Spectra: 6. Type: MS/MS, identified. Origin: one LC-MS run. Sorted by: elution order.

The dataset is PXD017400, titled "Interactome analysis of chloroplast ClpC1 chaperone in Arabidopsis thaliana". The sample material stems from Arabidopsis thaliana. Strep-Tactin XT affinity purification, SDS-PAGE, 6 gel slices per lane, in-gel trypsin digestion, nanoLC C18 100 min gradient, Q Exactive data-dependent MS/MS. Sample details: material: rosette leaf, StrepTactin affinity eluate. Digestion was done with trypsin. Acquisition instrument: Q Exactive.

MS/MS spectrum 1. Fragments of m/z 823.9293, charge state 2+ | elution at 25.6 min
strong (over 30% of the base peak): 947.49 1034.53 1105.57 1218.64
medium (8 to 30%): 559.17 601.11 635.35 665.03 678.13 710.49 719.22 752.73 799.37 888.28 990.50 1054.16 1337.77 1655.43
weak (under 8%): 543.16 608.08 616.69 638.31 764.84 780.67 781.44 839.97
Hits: {"VNSQLASPSQPYSLR": "90%"}
Calculated monoisotopic mass: 1645.8424 Da | Mass error: +1.0 ppm | Intensity explained: 59%
Explained peaks: y(5) at 635.35 | y(8) at 947.49 | y(9) at 1034.53 | y(10) at 1105.57 | y(11) at 1218.64

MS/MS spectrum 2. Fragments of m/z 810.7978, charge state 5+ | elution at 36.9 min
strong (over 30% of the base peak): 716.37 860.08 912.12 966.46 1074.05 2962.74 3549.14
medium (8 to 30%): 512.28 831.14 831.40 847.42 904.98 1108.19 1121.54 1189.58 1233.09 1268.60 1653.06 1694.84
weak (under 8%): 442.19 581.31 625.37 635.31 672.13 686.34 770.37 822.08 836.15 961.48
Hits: {"IAQQALSPENTYGVDSGGDPKDIPNLTFEEFKEFHR": "90%"}
Calculated monoisotopic mass: 4048.9443 Da | Mass error: +2.1 ppm | Intensity explained: 59%
Explained peaks: b(5) at 512.28 | b(6) at 625.37 | y(5) at 716.37 | y(13)^2 at 847.42 | y(22)^3 at 860.08 | y(24)^3 at 912.12 | y(15)^2 at 961.48 | y(25)^3 at 966.46 | y(17)^2 at 1074.05 | y(8) at 1121.54 | y(9) at 1268.60

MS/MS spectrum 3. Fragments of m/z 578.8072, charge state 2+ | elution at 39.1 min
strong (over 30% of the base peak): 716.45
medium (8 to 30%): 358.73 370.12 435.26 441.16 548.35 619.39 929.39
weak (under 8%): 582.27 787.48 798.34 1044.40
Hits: {"(pyro)-QEEAPALFLR": "99%"}
Calculated monoisotopic mass: 1155.5924 Da | Mass error: +6.4 ppm | Intensity explained: 88%
Explained peaks: y(6)^2 at 358.73 | b(3) at 370.12 | y(3) at 435.26 | b(4) at 441.16 | y(4) at 548.35 | y(5) at 619.39 | y(6) at 716.45 | y(7) at 787.48

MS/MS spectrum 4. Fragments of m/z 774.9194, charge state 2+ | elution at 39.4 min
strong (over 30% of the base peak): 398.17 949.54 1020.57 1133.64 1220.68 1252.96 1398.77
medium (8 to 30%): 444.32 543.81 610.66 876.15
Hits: {"DNVSLAGYGVELALK": "90%"}
Calculated monoisotopic mass: 1547.8195 Da | Mass error: +3.0 ppm | Intensity explained: 69%
Explained peaks: b(4)-18 at 398.17 | y(4) at 444.32 | y(9) at 949.54 | y(10) at 1020.57 | y(11) at 1133.64 | y(12) at 1220.68

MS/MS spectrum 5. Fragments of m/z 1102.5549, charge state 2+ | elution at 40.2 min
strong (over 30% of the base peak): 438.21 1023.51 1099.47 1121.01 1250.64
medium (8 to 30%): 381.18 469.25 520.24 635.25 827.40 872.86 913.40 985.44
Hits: {"(pyro)-QPTAGLQFQQVFLKDTDER": "90%"}
Calculated monoisotopic mass: 2203.0909 Da | Mass error: +2.0 ppm | Intensity explained: 40%
Explained peaks: b(4) at 381.18 | y(4) at 520.24 | y(5) at 635.25 | y(13)^2 at 827.40 | y(8) at 1023.51 | y(10) at 1250.64

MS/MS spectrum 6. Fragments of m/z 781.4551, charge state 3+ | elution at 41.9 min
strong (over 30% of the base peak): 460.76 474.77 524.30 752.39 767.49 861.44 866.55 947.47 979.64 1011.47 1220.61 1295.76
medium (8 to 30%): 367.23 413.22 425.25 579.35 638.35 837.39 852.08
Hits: {"(pyro)-QAIVDKNPVVSSAALVSGLHLLK": "90%"}
Calculated monoisotopic mass: 2341.3369 Da | Mass error: +2.8 ppm | Intensity explained: 54%
Explained peaks: b(9)^2 at 474.77 | b(10)^2 at 524.30 | b(6) at 638.35 | b(7) at 752.39 | y(7) at 767.49 | y(8) at 866.55 | y(9) at 979.64 | y(13) at 1295.76